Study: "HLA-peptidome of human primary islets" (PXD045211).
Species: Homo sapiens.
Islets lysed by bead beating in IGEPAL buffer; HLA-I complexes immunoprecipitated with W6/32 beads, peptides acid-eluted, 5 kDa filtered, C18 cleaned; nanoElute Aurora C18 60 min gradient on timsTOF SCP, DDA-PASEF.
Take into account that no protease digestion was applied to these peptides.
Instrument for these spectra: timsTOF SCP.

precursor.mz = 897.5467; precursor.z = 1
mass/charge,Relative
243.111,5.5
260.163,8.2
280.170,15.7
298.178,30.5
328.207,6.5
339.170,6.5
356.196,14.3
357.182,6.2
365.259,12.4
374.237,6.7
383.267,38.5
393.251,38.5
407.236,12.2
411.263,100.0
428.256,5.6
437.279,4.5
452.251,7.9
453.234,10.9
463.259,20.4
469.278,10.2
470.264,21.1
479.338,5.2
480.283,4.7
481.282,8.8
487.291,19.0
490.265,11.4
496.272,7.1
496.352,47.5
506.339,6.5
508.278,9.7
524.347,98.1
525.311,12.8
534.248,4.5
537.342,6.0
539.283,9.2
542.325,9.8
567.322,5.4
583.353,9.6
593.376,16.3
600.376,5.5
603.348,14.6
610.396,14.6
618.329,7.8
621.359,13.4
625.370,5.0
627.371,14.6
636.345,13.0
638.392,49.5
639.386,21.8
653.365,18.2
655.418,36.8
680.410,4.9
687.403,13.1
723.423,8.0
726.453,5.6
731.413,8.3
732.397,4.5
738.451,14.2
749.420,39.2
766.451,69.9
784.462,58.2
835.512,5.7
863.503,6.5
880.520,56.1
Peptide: LPSILNQL
Probability correct: 0.99
Modified residues: none | Chemical formula: C41H72N10O12 | Error: +7.0 ppm | Share of listed intensity explained: 71% | Backbone bonds with an ion: 7 of 7 | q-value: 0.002 | From protein: Transcription factor BTF3 (BTF3, P20290) | Location: 147-154 | Precursor neutral mass: 896.539 Da | Stretches of unproven order: none
Peak annotations:
243.11  int(NQ)
260.16  y2+
298.18  b3+
356.20  y3-H2O+
383.27  a4+
393.25  b4-H2O+
411.26  b4+
428.26  int(SILN)
469.28  y4-H2O+
470.26  y4-NH3+
487.29  y4+
496.35  a5+
506.34  b5-H2O+
524.35  b5+
525.31  int(PSILN)
583.35  y5-NH3+
600.38  y5+
610.40  a6+
621.36  b6-NH3+
638.39  b6+
639.39  b6+ 13C
653.37  int(PSILNQ)
687.40  y6+
738.45  a7+
749.42  b7-NH3+
766.45  b7+
784.46  y7+
880.52  precursor-NH3+